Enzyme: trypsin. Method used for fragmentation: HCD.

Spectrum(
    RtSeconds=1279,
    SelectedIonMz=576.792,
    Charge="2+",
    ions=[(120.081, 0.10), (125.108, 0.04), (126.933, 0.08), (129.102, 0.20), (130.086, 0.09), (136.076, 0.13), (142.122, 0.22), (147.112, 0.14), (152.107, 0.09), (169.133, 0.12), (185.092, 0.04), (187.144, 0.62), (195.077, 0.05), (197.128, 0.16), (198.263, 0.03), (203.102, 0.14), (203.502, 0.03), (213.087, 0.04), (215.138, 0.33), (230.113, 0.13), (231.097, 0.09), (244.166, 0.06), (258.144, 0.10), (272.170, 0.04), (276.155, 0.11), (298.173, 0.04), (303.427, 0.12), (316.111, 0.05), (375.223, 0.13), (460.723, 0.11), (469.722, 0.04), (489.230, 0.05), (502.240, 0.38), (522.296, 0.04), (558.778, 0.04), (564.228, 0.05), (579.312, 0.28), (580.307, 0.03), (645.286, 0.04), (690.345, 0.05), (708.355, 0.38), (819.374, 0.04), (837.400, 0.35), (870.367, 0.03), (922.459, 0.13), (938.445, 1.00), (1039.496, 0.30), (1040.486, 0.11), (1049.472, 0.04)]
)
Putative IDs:
* LTTEEGFVEK (0.99)
PTMs: none
Calculated mass: 1151.5710 Da
Matched intensity: 70%
Bond coverage: 9 of 9
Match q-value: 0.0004
Observed mass: 1151.569 Da
Order not fixed by the main ion series: none
Annotation: 938.445 y8, 187.144 a2, 708.355 y6, 837.400 y7, 215.138 b2, 1039.496 y9, 579.312 y5, 129.102 y1-H2O, 197.128 b2-H2O, 147.112 y1, 203.102 internal-TT, 375.223 y3, 460.723 y8-H2O^2, 276.155 y2, 120.081 immonium F, 258.144 y2-H2O, 231.097 internal-TE, 130.086 y1-NH3, 316.111 internal-EEG, 690.345 y6-H2O, 213.087 internal-TE-H2O, 469.722 y8^2, 522.296 y4, 185.092 internal-TT-H2O, 298.173 b3-H2O